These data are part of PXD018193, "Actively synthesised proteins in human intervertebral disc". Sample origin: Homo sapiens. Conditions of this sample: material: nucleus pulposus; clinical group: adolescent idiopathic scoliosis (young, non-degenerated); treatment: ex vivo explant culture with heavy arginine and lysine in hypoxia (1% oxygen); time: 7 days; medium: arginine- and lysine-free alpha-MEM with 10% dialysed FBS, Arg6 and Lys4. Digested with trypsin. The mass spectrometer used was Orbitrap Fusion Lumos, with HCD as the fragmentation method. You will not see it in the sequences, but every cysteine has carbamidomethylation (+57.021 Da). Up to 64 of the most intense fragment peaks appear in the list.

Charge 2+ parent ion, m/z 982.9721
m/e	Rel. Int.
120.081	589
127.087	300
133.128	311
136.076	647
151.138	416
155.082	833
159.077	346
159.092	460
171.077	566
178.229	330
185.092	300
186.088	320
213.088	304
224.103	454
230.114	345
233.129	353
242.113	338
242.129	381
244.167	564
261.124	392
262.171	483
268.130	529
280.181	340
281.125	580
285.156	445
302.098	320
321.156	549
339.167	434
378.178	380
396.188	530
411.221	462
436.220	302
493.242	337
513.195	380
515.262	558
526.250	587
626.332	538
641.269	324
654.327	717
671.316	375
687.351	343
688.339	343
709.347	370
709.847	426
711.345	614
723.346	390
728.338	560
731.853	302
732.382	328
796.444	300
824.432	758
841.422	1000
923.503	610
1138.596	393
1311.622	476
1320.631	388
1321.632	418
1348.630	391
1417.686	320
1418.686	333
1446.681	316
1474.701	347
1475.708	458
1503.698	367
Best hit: YPIEHGIITNWDDMEK(+4) - 0.99
Molecular formula: C88H125[2H]4N21O28S
Monoisotopic mass: 1963.9288 Da
Error: +0.4 ppm
Explained intensity: 28%
Bond coverage: 8 of 15
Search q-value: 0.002
Precursor neutral mass: 1963.930 Da
Order not shown by the fragments: Y1-P2, I3-E4, H5-I8, T9-N10, W11-D12
Assigned peaks: 151.138: y1, 280.181: y2, 411.221: y3, 526.250: y4, 731.853: y12^2+, 261.124: b2, 923.503: b8, 1138.596: b10, 133.128: y1-H2O, 262.171: y2-H2O, 723.346: y12-NH3^2+, 654.327: b11-NH3^2+, 711.345: b12-H2O^2+, 233.129: a2, 515.262: int. ITNW, 136.076: imm Y, 159.092: imm W